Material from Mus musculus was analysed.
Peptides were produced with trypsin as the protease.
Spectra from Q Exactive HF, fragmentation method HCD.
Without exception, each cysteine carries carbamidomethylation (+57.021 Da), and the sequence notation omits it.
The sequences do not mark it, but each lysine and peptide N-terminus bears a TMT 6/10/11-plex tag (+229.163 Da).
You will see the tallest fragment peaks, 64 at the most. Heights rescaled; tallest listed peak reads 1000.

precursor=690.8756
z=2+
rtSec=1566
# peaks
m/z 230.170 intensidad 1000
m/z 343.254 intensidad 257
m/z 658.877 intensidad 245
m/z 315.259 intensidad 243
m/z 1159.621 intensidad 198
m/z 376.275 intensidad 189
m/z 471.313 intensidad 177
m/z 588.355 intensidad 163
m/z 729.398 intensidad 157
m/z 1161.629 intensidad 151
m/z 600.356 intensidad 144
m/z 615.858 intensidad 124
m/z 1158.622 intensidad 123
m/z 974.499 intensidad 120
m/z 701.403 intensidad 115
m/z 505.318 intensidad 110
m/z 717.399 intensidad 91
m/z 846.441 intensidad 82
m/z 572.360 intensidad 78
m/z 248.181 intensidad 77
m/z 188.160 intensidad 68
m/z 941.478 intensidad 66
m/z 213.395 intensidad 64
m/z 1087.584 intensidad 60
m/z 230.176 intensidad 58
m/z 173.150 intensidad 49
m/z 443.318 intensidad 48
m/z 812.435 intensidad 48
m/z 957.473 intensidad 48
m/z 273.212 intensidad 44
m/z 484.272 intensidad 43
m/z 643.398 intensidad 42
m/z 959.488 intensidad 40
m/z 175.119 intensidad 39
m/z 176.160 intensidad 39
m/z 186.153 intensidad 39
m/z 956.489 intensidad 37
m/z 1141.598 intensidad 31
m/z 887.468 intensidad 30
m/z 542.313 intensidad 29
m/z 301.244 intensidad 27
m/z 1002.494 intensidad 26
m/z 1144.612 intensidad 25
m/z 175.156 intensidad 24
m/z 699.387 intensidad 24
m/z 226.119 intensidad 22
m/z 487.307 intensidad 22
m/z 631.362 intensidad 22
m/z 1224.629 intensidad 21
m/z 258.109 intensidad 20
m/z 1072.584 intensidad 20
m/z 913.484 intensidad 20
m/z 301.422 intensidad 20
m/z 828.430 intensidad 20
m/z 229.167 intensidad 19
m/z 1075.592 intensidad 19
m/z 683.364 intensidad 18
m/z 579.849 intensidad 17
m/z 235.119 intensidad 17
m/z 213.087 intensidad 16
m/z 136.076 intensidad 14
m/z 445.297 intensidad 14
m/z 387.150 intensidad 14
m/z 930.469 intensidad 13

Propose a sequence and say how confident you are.
IQEEM[+15.9949]EK
Reliability: firm

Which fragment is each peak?
- y1, 376.275
- y2, 505.318
- b1, 343.254
- b2, 471.313
- b3, 600.356
- b4, 729.398
- y2-H2O, 487.307
- y3-CH4SO, 588.355
- y4-CH4SO, 717.399
- y5-CH4SO, 846.441
- y6-CH4SO, 974.499
- b5-CH4SO, 812.435
- b6-CH4SO, 941.478
- a1, 315.259
- a2, 443.318
- a3, 572.360
- a4, 701.403
- prec-CH4SO²⁺, 658.877
- int. QEE, 387.150
- intact tag, 230.170